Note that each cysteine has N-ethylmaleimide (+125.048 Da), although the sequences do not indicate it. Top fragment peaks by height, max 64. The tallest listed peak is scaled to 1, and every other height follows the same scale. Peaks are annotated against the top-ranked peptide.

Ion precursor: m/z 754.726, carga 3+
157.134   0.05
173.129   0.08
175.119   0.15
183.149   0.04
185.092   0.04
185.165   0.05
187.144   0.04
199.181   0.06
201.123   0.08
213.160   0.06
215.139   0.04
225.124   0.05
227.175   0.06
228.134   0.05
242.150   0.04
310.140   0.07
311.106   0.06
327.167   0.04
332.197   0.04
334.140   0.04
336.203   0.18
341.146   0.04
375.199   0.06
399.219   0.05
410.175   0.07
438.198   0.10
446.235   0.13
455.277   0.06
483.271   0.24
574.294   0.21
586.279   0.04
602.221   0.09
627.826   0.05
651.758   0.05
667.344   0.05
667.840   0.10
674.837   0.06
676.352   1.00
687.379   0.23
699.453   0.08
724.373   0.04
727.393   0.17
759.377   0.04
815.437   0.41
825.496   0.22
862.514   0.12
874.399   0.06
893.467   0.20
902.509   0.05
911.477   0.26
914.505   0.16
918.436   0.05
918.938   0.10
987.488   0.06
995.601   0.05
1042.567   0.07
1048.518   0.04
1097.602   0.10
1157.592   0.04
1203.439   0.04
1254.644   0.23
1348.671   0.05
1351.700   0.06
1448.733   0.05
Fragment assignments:
175.119	y1 +R
375.199	y3 +AE
446.235	y4 +A
574.294	y5 +Q
687.379	y6 +L
815.437	y7 +Q
914.505	y8 +V
1042.567	y9 +Q
1157.592	y10 +D
1254.644	y11 +P
627.826	y11²⁺
1351.700	y12 +P
676.352	y12²⁺
336.203	b3 +VVH
483.271	b4 +F
727.393	b6 +PF
911.477	b8 +PS
1348.671	b12
674.837	b12²⁺
724.373	b13²⁺ +V
399.219	y7-H2O²⁺
667.344	y12-H2O²⁺
667.840	y12-NH3²⁺
893.467	b8-H2O
455.277	a4
185.092	int PS
228.134	int QV
242.150	int QL
310.140	int PPD
341.146	int PDQ
438.198	int PPDQ
Matches:
#1 VVHFPFPSPPDQVQLQAAER - very high
Modified residues: none
Molecular formula: C104H156N28O29
Calculated monoisotopic mass: 2261.1593 Da
Explained intensity: 69%
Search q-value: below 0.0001
Protein match: Probable ATP-dependent RNA helicase kurz (kz, O46072)
Protein positions: 750-769
Precursor neutral mass: 2261.156 Da

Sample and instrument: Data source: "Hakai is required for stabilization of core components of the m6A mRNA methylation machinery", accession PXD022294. Organism of origin: Drosophila melanogaster. Experimental condition: strain: S2R+; material: cells; genotype: control knockdown (lacZ dsRNA). Protease: trypsin. Instrument = Q Exactive Plus; fragmentation = HCD.